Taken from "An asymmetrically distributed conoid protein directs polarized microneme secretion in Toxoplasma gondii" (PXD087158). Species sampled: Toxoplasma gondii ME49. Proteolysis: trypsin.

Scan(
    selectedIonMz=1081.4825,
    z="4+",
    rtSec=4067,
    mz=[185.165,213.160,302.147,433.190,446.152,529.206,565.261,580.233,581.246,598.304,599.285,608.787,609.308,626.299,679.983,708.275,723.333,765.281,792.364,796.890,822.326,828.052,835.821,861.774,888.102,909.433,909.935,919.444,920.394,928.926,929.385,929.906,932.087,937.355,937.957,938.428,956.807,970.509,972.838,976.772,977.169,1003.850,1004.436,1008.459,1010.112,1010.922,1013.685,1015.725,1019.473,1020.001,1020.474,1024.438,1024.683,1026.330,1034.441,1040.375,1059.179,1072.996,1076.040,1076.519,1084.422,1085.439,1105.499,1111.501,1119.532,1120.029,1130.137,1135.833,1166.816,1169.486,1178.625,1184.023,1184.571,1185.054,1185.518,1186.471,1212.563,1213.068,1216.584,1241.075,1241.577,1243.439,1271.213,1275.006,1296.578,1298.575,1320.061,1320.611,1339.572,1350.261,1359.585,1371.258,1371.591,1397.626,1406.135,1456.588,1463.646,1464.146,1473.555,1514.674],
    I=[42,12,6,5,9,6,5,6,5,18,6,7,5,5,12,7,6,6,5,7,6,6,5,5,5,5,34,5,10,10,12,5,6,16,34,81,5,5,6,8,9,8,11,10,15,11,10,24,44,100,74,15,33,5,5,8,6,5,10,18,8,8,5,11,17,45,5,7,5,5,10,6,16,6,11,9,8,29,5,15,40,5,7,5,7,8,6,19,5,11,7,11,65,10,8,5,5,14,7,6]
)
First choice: VIPGFM[+15.9949]MQGGDFTN[+0.9840]GDGTGGESIYGPQFNDEKFVDQHTGR, 0.85; else something unlisted, 0.15
PTMs: oxidation on M6 and deamidation on N14
Calculated monoisotopic mass: 4321.8957 Da
Matched intensity: 26%
Neutral mass: 4321.901 Da
Order taken from the database: V1-I2, P3-F12, G15-T18, G20-E21, S22-I23, P26-F28, N29-D35, Q36-R40
Fragment assignments:
598.304: y5
723.333: y12^2
909.433: y15^2
937.957: y16^2
1019.473: y17^2
679.983: y17^3
1119.532: y19^2
1212.563: y21^2
1241.075: y22^2
1406.135: y26^2
1463.646: y27^2
213.160: b2
1296.578: b12
1397.626: b13
928.926: y16-H2O^2
185.165: a2
1120.029: y19^2 M+1
1241.577: y22^2 M+1
1464.146: y27^2 M+1